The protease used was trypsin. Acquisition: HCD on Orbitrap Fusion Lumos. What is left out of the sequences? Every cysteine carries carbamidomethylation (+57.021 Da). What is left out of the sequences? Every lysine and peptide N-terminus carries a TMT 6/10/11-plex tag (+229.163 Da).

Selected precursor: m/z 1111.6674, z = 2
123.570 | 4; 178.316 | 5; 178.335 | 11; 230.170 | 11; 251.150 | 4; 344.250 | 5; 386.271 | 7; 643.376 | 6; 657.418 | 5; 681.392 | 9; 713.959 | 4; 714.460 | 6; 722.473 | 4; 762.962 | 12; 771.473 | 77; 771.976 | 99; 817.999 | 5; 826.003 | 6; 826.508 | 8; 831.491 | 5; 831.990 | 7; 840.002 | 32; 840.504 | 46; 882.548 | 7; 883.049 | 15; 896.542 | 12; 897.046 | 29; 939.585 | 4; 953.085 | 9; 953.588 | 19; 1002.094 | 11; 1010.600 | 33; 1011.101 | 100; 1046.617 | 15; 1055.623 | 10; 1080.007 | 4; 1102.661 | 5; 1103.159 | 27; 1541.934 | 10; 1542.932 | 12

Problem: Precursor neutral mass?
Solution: Subtract 1.00728 from the m/z and multiply the result by 2: 2221.320 Da.

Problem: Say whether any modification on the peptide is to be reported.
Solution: No.

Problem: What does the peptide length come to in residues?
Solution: 15 residues.

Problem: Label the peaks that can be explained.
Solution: 681.392: y6 | 386.271: b1 | 643.376: b3 | 657.418: b7++ | 713.959: b8++ | 1541.934: b9 | 771.473: b9++ | 840.002: b10++ | 896.542: b11++ | 953.085: b12++ | 1010.600: b13++ | 762.962: b9-NH3++ | 831.491: b10-NH3++ | 1002.094: b13-NH3++ | 1102.661: p-H2O++ | 1103.159: p-NH3++ | 230.170: cleaved tag | 714.460: b8++ M+1 | 771.976: b9++ M+1 | 831.990: b10-NH3++ M+1 | 840.504: b10++ M+1 | 953.588: b12++ M+1 | 1542.932: b9 M+1

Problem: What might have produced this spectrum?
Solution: RQELVTKIDHILDAL 0.99

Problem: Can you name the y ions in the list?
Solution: y6.

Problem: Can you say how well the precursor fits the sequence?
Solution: Computed m/z 1111.6673, giving +0.1 ppm error.